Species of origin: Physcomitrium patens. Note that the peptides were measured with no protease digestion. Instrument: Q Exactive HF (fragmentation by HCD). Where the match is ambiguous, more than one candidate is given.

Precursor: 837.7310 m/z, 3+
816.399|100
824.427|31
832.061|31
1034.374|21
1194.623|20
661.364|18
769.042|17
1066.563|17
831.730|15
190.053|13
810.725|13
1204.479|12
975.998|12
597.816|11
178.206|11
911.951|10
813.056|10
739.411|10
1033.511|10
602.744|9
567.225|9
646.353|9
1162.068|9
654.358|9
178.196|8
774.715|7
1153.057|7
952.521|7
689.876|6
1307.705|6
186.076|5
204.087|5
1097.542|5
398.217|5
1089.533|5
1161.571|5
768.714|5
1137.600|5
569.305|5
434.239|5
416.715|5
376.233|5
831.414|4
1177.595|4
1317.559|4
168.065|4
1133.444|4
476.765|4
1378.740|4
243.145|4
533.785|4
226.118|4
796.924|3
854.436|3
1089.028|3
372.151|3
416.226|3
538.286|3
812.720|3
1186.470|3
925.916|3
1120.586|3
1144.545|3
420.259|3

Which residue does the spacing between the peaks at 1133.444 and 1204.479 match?
The interval measures 71.035 and matches alanine (A), residue mass 71.037.

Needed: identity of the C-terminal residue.
That is glycine (G).

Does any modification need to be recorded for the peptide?
Yes, this peptide has acetylation on the N-terminus and oxidation on M1.

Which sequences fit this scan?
{"(+42.01)-M(+15.99)QQDKDDDVALGANKYGTRSALG": "99%"}

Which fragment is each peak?
190.053  b1
243.145  y5-18^2
372.151  internal-QQD
416.226  internal-TRSA
476.765  y9^2
533.785  y10^2
567.225  b9^2
569.305  y11^2
597.816  y12^2
602.744  b10^2
654.358  y13^2
661.364  y7
689.876  y14^2
739.411  y15^2
774.715  y22^3
796.924  y16^2
816.399  precursor-64^3
824.427  y8
831.730  precursor-18^3
832.061  precursor-17^3
854.436  y17^2
911.951  y18^2
925.916  b16^2
952.521  y9
975.998  y19^2
1033.511  y20^2
1034.374  b8
1066.563  y10
1089.028  y21-17^2
1089.533  y21-17^2+i
1097.542  y21^2
1133.444  b9
1137.600  y11
1153.057  y22-17^2
1161.571  y22^2
1162.068  y22^2+i
1177.595  y12-17
1186.470  b10-18
1194.623  y12
1204.479  b10
1307.705  y13
1317.559  b11
1378.740  y14